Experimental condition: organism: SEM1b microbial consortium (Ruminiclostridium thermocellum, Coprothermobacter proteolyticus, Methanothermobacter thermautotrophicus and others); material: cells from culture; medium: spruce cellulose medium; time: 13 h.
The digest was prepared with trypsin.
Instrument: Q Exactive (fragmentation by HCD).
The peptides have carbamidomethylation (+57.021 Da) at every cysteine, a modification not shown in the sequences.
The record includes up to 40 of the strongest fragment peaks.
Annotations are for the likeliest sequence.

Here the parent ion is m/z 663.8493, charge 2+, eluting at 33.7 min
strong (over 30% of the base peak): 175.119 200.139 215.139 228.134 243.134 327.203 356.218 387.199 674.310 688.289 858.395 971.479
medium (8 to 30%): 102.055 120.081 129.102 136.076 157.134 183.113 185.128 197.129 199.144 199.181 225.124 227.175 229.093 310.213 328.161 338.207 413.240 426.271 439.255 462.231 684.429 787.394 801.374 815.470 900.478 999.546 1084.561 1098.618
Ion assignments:
m/z 175.119: y1
m/z 387.199: y3
m/z 688.289: y6
m/z 801.374: y7
m/z 858.395: y8
m/z 971.479: y9
m/z 1084.561: y10
m/z 243.134: b2
m/z 356.218: b3
m/z 225.124: b2-H2O
m/z 338.207: b3-H2O
m/z 102.055: a1
m/z 215.139: a2
m/z 199.181: int LL-CO
m/z 227.175: int LL
Ranking:
1) ELLIGIGEDPDR (prob. 99%)
Mods: none
Formula: C57H95N15O21
Calculated monoisotopic mass: 1325.6827 Da
Matched intensity: 53%
Bond coverage: 7 of 11
From protein: GTP cyclohydrolase 1 (folE, A3DHH6)
Residues: 13-24
Measured neutral mass: 1325.684 Da
Residues the ladder does not order: E1-L2, G7-D9, P10-D11
Likely also present: NIVVLLPDTGER/2 at m/z 663.38, with b2 228.134, b3 327.203, b4 426.271, y4 462.231, y6 674.310, y7 787.394, y8 900.478, y9 999.546, y10 1098.618